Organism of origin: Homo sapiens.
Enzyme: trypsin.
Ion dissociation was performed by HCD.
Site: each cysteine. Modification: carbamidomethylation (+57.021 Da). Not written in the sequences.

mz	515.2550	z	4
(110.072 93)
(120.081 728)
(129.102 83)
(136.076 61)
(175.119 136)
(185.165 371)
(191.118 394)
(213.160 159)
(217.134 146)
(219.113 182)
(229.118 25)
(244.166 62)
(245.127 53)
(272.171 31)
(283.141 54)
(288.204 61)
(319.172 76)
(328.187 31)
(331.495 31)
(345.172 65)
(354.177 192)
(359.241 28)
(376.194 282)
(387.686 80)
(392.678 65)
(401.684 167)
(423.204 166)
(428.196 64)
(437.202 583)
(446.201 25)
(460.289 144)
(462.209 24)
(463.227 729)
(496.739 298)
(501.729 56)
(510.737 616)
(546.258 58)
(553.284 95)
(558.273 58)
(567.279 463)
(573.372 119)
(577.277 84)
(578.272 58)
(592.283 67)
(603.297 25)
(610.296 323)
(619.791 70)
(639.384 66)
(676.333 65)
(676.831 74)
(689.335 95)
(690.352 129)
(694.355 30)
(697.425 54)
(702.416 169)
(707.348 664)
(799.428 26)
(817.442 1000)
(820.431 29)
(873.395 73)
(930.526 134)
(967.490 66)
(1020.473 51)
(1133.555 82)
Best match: FAPGSAQHSHAFLPFSGGSR (0.99)
PTMs: none | Explained intensity: 49% | Backbone bonds with an ion: 10 of 19 | Residues the ladder does not order: F1-A2, P3-H10, G18-S19
Ion assignments: y5 463.227 | F immonium 120.081 | y7 707.348 | b10(2+) 510.737 | a2 191.118 | y6 610.296 | y4 376.194 | y7(2+) 354.177 | b2 219.113 | y1 175.119 | y7-H2O 689.335 | H immonium 110.072 | y3 319.172 | b13(2+) 13C 676.831 | b12(2+) 619.791 | y6-H2O 592.283 | b13(2+) 676.333 | y7-H2O(2+) 345.172 | b11(2+) 546.258 | int PGSAQH 578.272 | b10-H2O(2+) 501.729 | y2-NH3 245.127 | b10 1020.473 | y8 820.431 | y5-NH3 446.201